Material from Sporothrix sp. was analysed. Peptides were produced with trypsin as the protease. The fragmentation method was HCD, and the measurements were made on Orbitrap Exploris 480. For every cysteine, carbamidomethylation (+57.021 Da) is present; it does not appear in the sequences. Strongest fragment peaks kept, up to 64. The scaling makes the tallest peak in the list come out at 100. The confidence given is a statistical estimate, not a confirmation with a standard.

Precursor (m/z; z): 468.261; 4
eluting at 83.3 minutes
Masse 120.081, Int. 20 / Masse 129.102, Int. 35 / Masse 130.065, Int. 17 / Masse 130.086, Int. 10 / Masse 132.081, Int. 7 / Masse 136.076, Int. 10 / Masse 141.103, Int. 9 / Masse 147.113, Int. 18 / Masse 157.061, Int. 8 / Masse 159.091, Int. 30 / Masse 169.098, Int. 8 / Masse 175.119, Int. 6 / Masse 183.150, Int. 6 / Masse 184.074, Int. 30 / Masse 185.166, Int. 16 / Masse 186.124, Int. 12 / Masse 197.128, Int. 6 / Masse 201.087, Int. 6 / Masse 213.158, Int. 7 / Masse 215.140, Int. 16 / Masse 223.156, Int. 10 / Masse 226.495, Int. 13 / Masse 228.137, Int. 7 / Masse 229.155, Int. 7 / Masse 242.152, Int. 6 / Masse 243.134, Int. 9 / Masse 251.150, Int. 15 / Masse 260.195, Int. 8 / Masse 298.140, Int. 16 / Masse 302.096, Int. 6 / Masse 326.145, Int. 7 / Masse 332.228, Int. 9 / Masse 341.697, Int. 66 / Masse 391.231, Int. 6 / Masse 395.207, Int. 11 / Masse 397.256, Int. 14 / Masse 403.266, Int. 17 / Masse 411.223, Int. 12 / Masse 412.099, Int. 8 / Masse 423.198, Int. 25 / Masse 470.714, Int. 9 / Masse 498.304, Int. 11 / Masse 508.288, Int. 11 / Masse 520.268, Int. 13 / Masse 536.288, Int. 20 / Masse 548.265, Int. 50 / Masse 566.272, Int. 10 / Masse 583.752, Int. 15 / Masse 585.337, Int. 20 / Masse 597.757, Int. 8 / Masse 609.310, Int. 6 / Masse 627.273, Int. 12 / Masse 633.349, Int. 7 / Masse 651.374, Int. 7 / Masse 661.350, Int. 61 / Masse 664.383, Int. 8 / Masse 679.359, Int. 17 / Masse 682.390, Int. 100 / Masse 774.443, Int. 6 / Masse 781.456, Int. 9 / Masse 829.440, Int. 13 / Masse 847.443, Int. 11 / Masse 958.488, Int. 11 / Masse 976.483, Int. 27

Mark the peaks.
147.113	y1 +K
260.195	y2 +I
397.256	y3 +H
498.304	y4 +T
585.337	y5 +S
682.390	y6 +P
341.697	y6²⁺
228.137	y6³⁺
781.456	y7 +V
391.231	y7²⁺
566.272	b4
679.359	b5 +L
847.443	b7 +PA
976.483	b8 +E
129.102	y1-H2O
130.086	y1-NH3
664.383	y6-H2O
548.265	b4-H2O
661.350	b5-H2O
829.440	b7-H2O
958.488	b8-H2O
536.288	b9-H2O²⁺
141.103	PA-CO internal
169.098	PA internal
185.166	IV-CO internal
197.128	VP internal
201.087	AE internal
213.158	IV internal
215.140	EI-CO internal
223.156	LH-CO internal
243.134	EI internal
251.150	LH internal
298.140	PAE internal
326.145	STH internal
411.223	LPAE internal
423.198	PSTH internal
159.091	imm(W)

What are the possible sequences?
EWLHLPAEIVPSTHIK (prob. 99%)

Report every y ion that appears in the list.
y1, y2, y3, y4, y5, y6 and y7.

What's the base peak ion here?
mz=682.390; ion=y6; description=the last 6 residues (PSTHIK), charge 1+

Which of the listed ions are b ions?
b4, b5, b7 and b8.

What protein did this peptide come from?
Plectin/eS10 N-terminal domain-containing protein (SEUCBS140593_008358, A0ABP0CMD7, Sporothrix eucalyptigena), residues 77 to 92 (shared; other genes: 2).